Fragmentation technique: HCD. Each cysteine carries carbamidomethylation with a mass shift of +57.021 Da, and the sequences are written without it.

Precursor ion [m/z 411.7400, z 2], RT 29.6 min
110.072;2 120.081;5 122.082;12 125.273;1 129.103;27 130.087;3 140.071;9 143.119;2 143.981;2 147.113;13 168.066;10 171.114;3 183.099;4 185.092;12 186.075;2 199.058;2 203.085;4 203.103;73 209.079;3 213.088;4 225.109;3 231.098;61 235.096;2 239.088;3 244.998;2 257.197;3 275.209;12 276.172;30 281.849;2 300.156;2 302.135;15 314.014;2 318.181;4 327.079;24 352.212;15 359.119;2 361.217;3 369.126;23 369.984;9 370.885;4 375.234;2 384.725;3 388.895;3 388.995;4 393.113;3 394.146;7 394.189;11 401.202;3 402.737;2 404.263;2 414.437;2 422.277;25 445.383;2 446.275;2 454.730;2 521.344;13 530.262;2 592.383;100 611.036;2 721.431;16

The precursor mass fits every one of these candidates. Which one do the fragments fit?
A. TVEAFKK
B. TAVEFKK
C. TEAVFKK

Choice C, TEAVFKK.

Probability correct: 0.99
Peak annotations:
- y1, 147.113
- y2, 275.209
- y3, 422.277
- y4, 521.344
- y5, 592.383
- y6, 721.431
- y6(2+), 361.217
- b2, 231.098
- b3, 302.135
- b4, 401.202
- y1-H2O, 129.103
- y1-NH3, 130.087
- y2-H2O, 257.197
- y6-H2O(2+), 352.212
- b2-H2O, 213.088
- b5-H2O, 530.262
- a2, 203.103
- precursor-H2O(2+), 402.737
- int(AV-CO), 143.119
- int(AV), 171.114
- int(FK), 276.172
- int(EAV), 300.156
- int(AVF), 318.181
- int(AVFK), 446.275
- F immonium, 120.081